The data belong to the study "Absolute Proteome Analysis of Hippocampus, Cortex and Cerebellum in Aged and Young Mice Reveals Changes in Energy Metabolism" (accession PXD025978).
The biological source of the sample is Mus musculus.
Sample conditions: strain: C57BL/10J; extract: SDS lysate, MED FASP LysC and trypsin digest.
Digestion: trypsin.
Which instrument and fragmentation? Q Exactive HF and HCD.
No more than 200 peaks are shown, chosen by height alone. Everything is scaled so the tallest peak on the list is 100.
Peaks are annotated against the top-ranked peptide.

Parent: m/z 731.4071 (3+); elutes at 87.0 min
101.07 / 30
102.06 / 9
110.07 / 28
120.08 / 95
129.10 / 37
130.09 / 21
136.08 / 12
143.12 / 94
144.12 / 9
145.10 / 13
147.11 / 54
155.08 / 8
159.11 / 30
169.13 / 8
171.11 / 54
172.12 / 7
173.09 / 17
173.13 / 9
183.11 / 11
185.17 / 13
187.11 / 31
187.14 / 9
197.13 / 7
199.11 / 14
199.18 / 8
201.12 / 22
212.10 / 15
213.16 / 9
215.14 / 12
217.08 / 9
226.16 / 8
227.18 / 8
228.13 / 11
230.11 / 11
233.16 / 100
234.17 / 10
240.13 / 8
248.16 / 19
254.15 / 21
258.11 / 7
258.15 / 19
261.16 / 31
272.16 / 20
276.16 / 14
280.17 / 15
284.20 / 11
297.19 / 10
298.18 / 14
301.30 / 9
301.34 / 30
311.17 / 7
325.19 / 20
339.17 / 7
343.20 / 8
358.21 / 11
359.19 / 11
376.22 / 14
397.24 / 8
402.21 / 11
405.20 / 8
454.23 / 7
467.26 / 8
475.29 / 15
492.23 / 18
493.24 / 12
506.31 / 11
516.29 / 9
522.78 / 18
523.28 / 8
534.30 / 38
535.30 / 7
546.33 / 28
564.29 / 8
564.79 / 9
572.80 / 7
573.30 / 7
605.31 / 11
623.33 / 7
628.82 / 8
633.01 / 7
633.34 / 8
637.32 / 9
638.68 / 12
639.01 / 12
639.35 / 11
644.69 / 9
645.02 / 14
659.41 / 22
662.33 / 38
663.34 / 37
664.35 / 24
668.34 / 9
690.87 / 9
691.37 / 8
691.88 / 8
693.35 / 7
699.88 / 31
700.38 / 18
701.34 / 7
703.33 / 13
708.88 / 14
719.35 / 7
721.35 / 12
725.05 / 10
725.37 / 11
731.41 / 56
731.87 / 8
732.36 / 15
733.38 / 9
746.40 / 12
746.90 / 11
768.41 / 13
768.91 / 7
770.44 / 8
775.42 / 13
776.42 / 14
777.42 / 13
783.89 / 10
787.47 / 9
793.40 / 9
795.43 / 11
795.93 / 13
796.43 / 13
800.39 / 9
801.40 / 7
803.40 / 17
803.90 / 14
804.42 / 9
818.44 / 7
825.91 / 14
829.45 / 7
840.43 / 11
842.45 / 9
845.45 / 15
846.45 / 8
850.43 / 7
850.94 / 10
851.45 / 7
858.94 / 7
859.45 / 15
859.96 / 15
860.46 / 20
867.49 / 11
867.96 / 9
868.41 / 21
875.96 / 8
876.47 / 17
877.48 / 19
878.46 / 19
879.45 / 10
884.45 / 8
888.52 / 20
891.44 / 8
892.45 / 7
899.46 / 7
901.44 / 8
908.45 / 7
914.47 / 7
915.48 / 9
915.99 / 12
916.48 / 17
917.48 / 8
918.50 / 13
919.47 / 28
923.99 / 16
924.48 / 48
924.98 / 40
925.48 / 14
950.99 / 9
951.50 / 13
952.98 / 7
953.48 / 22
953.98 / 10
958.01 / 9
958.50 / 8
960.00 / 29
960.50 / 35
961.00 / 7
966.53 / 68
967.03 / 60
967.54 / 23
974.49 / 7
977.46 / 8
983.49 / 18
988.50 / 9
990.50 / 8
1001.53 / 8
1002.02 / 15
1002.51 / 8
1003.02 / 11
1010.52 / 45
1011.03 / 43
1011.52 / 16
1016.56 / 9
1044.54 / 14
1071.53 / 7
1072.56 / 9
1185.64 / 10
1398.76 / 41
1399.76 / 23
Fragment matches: 147.11 y(1) +K, 248.16 y(2) +T, 376.22 y(3) +Q, 475.29 y(4) +V, 546.33 y(5) +A, 659.41 y(6) +L, 787.47 y(7) +Q, 888.52 y(8) +T, 1016.56 y(9) +Q, 1398.76 y(13), 699.88 y(13)++, 768.41 y(14)++ +H, 867.49 y(16)++ +VV, 966.53 y(18)++ +PT, 644.69 y(18)+++, 261.16 b(2) +FL, 358.21 b(3) +P, 129.10 y(1)-H2O, 130.09 y(1)-NH3, 359.19 y(3)-NH3, 770.44 y(7)-NH3, 690.87 y(13)-H2O++, 958.01 y(18)-NH3++, 850.94 b(16)-NH3++, 233.16 a(2), 731.41 precursor+++, 280.17 PTV-H2O internal, 284.20 LAV internal, 298.18 PTV internal, 325.19 LQT-H2O internal, 343.20 LQT internal, 397.24 PTVV internal, 534.30 PTVVH internal, 101.07 Q immonium, 110.07 H immonium, 120.08 F immonium, 234.17 a(2) iso1, 535.30 PTVVH internal iso1, 645.02 y(18)+++ iso1, 691.37 y(13)-H2O++ iso1, 700.38 y(13)++ iso1, 768.91 y(14)++ iso1, 851.45 b(16)-NH3++ iso1, 967.03 y(18)++ iso1, 967.54 y(18)++ iso2, 1399.76 y(13) iso1
Candidates:
1) FLPTVVHPGDLQTQLAVQTK	99%
Formula: C100H162N26O29 | Calculated mass: 2191.2001 Da | Mass error: -0.3 ppm | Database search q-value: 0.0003 | Measured neutral mass: 2191.199 Da